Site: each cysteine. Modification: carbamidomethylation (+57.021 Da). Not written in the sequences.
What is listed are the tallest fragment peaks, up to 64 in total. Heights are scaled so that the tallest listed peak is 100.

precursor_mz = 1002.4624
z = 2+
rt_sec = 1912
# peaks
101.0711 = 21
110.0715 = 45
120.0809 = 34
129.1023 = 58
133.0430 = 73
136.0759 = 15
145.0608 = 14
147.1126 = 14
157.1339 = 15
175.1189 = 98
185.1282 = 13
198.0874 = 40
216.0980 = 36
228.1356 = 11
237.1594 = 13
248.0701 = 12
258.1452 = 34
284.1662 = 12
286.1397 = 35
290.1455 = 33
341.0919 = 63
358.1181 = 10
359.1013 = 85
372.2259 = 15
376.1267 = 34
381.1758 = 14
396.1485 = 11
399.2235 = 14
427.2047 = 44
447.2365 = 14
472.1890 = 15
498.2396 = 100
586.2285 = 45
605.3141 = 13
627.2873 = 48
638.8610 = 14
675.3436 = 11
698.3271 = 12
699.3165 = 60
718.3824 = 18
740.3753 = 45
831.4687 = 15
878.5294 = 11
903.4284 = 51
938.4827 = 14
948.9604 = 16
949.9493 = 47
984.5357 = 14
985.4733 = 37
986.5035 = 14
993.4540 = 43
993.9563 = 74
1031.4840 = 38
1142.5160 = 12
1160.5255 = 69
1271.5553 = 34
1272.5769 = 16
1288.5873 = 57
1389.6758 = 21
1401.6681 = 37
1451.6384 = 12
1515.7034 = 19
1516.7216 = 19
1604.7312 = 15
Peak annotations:
m/z 175.1189: y1
m/z 290.1455: y2
m/z 427.2047: y3
m/z 498.2396: y4
m/z 627.2873: y5
m/z 740.3753: y6
m/z 903.4284: y7
m/z 1031.4840: y8
m/z 1160.5255: y9
m/z 1288.5873: y10
m/z 1401.6681: y11
m/z 1515.7034: y12
m/z 216.0980: b2
m/z 376.1267: b3
m/z 1142.5160: y9-18
m/z 1271.5553: y10-17
m/z 198.0874: b2-18
m/z 358.1181: b3-18
m/z 359.1013: b3-17
m/z 472.1890: b4-17
m/z 586.2285: b5-17
m/z 698.3271: b6-18
m/z 699.3165: b6-17
m/z 101.0711: a1
m/z 993.4540: precursor-18(2+)
m/z 993.9563: precursor-17(2+)
m/z 228.1356: int LN
m/z 248.0701: int SC
m/z 110.0715: Imm-H
m/z 133.0430: Imm-C(cam)
m/z 136.0759: Imm-Y
Possible peptides: {"QSCLNLQEQYLEAHDR": "secure, 99%"}
Mods: only the fixed ones; Calculated mass: 2002.9167 Da; Explained intensity: 66%; Cleavages seen: 14 of 15; Order not shown by the fragments: Q1-S2

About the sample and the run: The sample under study is from Homo sapiens. Note that fragmentation was by HCD.